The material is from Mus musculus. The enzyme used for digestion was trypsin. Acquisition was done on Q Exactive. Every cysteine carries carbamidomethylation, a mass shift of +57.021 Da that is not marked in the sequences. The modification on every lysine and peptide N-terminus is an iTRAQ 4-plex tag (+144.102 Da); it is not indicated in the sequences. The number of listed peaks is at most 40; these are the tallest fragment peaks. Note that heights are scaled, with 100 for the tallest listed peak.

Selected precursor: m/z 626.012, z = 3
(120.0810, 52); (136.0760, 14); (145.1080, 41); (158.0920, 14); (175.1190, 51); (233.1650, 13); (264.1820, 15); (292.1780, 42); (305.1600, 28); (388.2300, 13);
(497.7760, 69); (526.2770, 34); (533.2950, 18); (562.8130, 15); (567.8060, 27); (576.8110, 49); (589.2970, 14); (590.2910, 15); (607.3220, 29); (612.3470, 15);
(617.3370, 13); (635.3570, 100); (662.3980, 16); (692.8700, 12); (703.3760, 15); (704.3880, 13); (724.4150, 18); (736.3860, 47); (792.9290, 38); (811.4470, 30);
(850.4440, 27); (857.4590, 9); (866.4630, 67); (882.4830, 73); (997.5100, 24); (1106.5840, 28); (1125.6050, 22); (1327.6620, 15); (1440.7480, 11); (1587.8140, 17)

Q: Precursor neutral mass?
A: With 1.00728 as the proton mass, (m/z − 1.00728) × 3 = 1875.014 Da.

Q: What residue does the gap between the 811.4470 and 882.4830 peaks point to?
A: The gap is 71.0360, which matches alanine (A), residue mass 71.0371.

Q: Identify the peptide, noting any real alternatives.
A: FISDKDASVVGFFR
Estimated confidence: very high, 99%
Not ruled out: -

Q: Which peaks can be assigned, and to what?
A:
* 175.1190 = y1
* 526.2770 = y4
* 724.4150 = y6
* 811.4470 = y7
* 882.4830 = y8
* 997.5100 = y9
* 635.3570 = y10 2+
* 692.8700 = y11 2+
* 736.3860 = y12 2+
* 792.9290 = y13 2+
* 292.1780 = b1
* 607.3220 = b4
* 497.7760 = b6 2+
* 533.2950 = b7 2+
* 576.8110 = b8 2+
* 704.3880 = b11 2+
* 158.0920 = y1-NH3
* 305.1600 = y2-NH3
* 567.8060 = b8-H2O 2+
* 617.3370 = b9-H2O 2+
* 264.1820 = a1
* 388.2300 = int. DK
* 590.2910 = int. SDKD
* 120.0810 = imm(F)
* 145.1080 = intact tag

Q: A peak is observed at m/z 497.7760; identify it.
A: The ion b6 2+ gives the peak at m/z 497.7760; it corresponds to the first 6 residues (FISDKD), charge 2+.

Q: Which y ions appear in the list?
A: y1, y4, y6, y7, y8, y9, y10, y11, y12 and y13.